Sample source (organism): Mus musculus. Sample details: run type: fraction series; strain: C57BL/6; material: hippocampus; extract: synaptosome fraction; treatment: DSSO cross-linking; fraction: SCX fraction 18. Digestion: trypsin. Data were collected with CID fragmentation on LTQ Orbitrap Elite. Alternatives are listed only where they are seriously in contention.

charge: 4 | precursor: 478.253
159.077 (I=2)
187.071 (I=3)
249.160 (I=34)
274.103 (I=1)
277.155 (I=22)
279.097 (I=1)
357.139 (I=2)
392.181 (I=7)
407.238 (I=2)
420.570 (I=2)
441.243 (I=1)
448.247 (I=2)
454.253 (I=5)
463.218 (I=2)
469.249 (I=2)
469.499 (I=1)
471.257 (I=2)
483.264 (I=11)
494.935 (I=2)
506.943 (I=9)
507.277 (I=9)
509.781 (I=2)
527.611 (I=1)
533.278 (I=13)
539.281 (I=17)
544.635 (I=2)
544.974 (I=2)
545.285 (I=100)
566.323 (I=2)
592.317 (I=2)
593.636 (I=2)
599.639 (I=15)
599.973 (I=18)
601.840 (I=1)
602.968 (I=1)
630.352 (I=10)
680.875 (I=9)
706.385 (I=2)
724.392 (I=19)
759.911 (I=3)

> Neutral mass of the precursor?
1908.983 Da, calculated as (m/z − 1.00728) × 4.

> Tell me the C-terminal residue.
That is arginine (R).

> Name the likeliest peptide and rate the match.
1) LYDASTGALHVQISAHAR 0.99

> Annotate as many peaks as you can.
mz,ion
454.253,y(4)
509.781,y(9)(2+)
566.323,y(10)(2+)
601.840,y(11)(2+)
630.352,y(12)(2+)
420.570,y(12)(3+)
680.875,y(13)(2+)
724.392,y(14)(2+)
483.264,y(14)(3+)
759.911,y(15)(2+)
506.943,y(15)(3+)
545.285,y(16)(3+)
599.639,y(17)(3+)
277.155,b(2)
392.181,b(3)
463.218,b(4)
249.160,a(2)
159.077,internal AS
187.071,internal DA
274.103,internal DAS
279.097,internal YD
507.277,y(15)(3+) M+1
599.973,y(17)(3+) M+1

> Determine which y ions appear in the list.
y4, y9, y10, y11, y12, y13, y14, y15, y16 and y17.